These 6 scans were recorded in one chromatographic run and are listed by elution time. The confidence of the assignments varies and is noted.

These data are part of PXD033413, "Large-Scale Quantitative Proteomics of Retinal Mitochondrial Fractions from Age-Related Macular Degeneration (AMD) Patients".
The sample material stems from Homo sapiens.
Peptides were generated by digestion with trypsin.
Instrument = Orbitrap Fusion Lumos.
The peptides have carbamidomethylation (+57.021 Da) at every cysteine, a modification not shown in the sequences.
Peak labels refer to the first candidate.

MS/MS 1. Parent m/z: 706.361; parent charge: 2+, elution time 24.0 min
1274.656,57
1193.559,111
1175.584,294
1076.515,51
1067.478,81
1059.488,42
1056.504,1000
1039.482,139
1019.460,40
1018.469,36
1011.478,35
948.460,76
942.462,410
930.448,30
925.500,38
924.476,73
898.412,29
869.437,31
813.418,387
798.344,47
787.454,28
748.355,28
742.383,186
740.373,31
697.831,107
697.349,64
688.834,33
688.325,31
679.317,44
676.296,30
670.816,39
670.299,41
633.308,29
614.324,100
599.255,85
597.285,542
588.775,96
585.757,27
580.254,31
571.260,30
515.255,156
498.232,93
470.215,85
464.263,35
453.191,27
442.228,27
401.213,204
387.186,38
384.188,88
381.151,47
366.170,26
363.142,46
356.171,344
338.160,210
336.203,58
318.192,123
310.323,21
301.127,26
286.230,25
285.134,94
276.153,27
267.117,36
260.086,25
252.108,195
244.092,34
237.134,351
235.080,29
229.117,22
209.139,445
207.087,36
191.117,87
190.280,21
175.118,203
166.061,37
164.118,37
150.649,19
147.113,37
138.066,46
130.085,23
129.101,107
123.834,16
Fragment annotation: y1 147.113, y2 276.153, y5 633.308, y6 748.355, y8 948.460, y9 1076.515, y10 1175.584, y11 1274.656, b2 237.134, b3 336.203, b4 464.263, y1-H2O 129.101, y1-NH3 130.085, y3-NH3 387.186, y8-H2O 930.448, y9-NH3 1059.488, b3-H2O 318.192, a2 209.139, p-H2O 2+ 697.349
Proposed sequence: HVVQSIS(fo)TQQEK - tentative / HVVQSIST(fo)QQEK - speculative / HVVQS(fo)ISTQQEK - speculative
Positional isomers that this scan does not fully resolve.

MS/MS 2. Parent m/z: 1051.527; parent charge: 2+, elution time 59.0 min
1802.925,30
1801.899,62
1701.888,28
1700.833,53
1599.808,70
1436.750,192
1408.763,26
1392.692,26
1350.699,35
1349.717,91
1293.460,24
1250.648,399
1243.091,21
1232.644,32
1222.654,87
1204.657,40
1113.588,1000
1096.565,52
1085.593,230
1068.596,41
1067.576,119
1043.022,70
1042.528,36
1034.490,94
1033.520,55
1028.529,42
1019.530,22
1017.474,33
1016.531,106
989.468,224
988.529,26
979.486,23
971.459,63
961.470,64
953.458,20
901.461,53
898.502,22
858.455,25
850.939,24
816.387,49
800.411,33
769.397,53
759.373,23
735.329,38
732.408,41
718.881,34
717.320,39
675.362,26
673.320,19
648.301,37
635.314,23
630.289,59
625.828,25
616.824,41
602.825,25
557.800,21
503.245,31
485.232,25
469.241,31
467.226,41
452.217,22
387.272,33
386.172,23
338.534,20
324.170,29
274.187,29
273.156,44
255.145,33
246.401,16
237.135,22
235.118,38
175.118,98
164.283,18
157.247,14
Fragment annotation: y1 175.118, y2 274.187, y3 387.272, y7 858.455, y9 1016.531, y10 1113.588, y11 1250.648, y11 2+ 625.828, y12 1349.717, y12 2+ 675.362, y13 1436.750, y13 2+ 718.881, y14 1599.808, y14 2+ 800.411, y15 2+ 850.939, y16 1801.899, y16 2+ 901.461, b6 503.245, b10 989.468, y10-NH3 1096.565, y11-H2O 1232.644, y11-H2O 2+ 616.824, b6-H2O 485.232, b7-H2O 648.301, b8-H2O 735.329, b10-H2O 971.459, a10 961.470, p-H2O 2+ 1042.528, p-NH3 2+ 1043.022, int(HP) 235.118, int(VH) 237.135
Proposed sequence: GSGVTTYSVHPGTVQS(fo)ELVR - fair / GSGVTTYSVHPGT(fo)VQSELVR - speculative
Positional isomers that this scan does not fully resolve.

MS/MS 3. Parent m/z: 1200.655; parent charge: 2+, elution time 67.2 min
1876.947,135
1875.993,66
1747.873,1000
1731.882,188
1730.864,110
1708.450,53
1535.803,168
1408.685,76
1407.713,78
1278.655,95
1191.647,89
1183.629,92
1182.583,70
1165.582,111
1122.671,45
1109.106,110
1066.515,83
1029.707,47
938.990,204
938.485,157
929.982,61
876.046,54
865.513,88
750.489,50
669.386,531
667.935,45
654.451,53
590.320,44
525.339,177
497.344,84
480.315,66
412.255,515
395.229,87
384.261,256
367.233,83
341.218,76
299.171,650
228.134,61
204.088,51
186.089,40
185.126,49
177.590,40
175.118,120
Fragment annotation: y1 175.118, y5 669.386, y9 1066.515, y10 1165.582, y11 1278.655, y12 1407.713, y13 1535.803, y15 1747.873, y16 1875.993, y16 2+ 938.485, b2 185.126, b3 299.171, b4 412.255, b5 525.339, b7 750.489, b8 865.513, b10 1122.671, y3-NH3 384.261, y15-NH3 1730.864, y16-NH3 2+ 929.982, b4-NH3 395.229, a5 497.344, p-H2O 2+ 1191.647, int(AN) 186.089, int(NL) 228.134, int(NLL) 341.218, y16 2+ iso1 938.990, y15-NH3 iso1 1731.882
Proposed sequence: IANLLKPDKEIVQD(-h2o)GDHMIIR - tentative / IANLLKPDKEIVQDGD(-h2o)HMIIR - tentative
Positional isomers that this scan does not fully resolve.

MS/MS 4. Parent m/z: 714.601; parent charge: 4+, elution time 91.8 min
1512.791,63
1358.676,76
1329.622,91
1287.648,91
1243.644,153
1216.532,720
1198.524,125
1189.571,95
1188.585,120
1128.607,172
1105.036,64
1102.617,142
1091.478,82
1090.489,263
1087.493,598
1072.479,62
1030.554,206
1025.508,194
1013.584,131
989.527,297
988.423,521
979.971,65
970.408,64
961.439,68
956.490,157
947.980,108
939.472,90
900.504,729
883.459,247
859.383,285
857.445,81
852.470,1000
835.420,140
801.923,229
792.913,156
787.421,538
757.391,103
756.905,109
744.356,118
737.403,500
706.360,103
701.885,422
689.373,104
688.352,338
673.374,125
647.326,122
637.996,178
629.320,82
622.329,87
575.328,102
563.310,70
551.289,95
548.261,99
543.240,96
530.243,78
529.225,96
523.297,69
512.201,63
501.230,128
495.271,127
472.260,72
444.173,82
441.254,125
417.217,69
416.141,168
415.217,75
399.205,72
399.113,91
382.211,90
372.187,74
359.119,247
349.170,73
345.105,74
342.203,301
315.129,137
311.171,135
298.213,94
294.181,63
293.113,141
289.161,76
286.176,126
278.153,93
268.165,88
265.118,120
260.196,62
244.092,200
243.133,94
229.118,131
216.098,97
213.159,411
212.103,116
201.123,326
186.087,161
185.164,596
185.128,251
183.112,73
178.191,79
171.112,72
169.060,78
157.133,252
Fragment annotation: y2 278.153, y3 415.217, y7 852.470, y8 989.527, y8 2+ 495.271, y9 1102.617, y12 2+ 673.374, y13 2+ 701.885, y14 2+ 737.403, y15 2+ 801.923, y16 2+ 883.459, y17 2+ 947.980, y20 2+ 1105.036, b2 185.128, b3 286.176, b4 417.217, b5 548.261, b6 647.326, b9 961.439, b10 1090.489, y15-H2O 2+ 792.913, y17-NH3 2+ 939.472, b3-H2O 268.165, b4-H2O 399.205, b5-H2O 530.243, b6-H2O 629.320, b10-H2O 1072.479, a2 157.133, int(AGG) 186.087, int(QGQ(deam)) 315.129, int(QGQ(deam)E) 444.173, int(PLNLH) 575.328
Proposed sequence: LATMMVQGQ(deam)EYEAGGSVIHPLNLHMK - tentative / LATMMVQ(deam)GQEYEAGGSVIHPLNLHMK - tentative
Positional isomers that this scan does not fully resolve.

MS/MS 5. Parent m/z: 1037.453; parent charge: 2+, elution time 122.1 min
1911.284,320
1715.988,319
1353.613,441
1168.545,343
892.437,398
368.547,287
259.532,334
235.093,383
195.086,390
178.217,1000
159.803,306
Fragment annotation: y2 235.093, b8 892.437, b10 1168.545, b12 1353.613
Proposed sequence: KASAFNSWFENAEEDLTD - tentative

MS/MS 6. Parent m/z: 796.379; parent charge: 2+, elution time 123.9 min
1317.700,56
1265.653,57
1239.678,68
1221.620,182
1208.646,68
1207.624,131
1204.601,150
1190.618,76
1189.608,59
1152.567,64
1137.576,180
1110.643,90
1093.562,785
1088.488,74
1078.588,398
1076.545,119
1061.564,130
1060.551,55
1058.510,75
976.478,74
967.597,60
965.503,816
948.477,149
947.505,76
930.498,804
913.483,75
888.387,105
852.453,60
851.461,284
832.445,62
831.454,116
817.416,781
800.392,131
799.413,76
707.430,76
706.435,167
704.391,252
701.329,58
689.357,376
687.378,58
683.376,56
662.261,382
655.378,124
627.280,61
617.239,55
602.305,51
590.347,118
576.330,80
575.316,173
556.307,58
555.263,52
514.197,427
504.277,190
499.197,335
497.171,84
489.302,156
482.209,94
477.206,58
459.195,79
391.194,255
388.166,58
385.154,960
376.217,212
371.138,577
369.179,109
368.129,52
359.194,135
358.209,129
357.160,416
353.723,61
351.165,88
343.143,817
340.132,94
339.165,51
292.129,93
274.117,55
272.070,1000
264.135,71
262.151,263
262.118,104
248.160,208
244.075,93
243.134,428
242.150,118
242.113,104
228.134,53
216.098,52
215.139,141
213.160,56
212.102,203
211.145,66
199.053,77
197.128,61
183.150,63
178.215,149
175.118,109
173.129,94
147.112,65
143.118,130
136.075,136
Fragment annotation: y1 175.118, y2 262.151, y3 391.194, y4 504.277, y5 575.316, y6 689.357, y7 817.416, y8 930.498, y9 1093.562, y10 1204.601, b4 388.166, b5 499.197, b6 662.261, b10 1088.488, y7-H2O 799.413, y7-NH3 800.392, y8-NH3 913.483, y9-NH3 1076.545, int(GGI) 228.134, int(GGIQ(-nh3)) 339.165, Imm-Y 136.075
Proposed sequence: CGGIQ(-nh3)YLQNAIESR - speculative